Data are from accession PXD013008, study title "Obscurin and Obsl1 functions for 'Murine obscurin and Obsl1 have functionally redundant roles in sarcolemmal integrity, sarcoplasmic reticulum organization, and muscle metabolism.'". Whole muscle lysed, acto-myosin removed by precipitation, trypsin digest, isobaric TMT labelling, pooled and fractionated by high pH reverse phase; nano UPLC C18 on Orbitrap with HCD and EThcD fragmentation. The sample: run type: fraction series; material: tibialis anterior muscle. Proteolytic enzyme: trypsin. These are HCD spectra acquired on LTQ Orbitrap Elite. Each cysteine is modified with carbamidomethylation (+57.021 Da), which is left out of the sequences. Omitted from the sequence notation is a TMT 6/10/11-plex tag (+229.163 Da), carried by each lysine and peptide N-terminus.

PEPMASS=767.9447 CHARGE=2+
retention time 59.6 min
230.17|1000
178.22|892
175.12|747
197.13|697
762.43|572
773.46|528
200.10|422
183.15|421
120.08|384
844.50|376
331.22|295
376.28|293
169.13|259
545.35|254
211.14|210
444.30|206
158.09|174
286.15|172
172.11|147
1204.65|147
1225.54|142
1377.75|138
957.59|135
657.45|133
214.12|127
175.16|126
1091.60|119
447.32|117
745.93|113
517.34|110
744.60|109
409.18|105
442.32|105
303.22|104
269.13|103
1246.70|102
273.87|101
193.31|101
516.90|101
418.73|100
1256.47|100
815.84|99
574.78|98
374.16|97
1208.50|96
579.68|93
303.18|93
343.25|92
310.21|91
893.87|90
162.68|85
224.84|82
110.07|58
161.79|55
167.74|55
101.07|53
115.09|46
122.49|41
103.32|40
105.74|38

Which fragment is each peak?
| m/z | ion |
|---|---|
| 175.12 | y1 +R |
| 303.18 | y2 +Q |
| 762.43 | y6 |
| 1091.60 | y9 +TID |
| 1204.65 | y10 +L |
| 331.22 | b1 +T |
| 444.30 | b2 +L |
| 545.35 | b3 +T |
| 773.46 | b5 +ID |
| 844.50 | b6 +A |
| 957.59 | b7 +I |
| 158.09 | y1-NH3 |
| 286.15 | y2-NH3 |
| 303.22 | a1 |
| 101.07 | Q immonium |
| 120.08 | F immonium |
| 230.17 | intact tag |

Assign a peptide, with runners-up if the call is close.
#1 TLTIDAIQFQR [0.99]

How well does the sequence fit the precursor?
The calculated value is m/z 767.9432, and the resulting error is +2.0 ppm.

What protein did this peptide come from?
Carnitine O-palmitoyltransferase 2, mitochondrial (Cpt2, P52825), residues 440 to 450.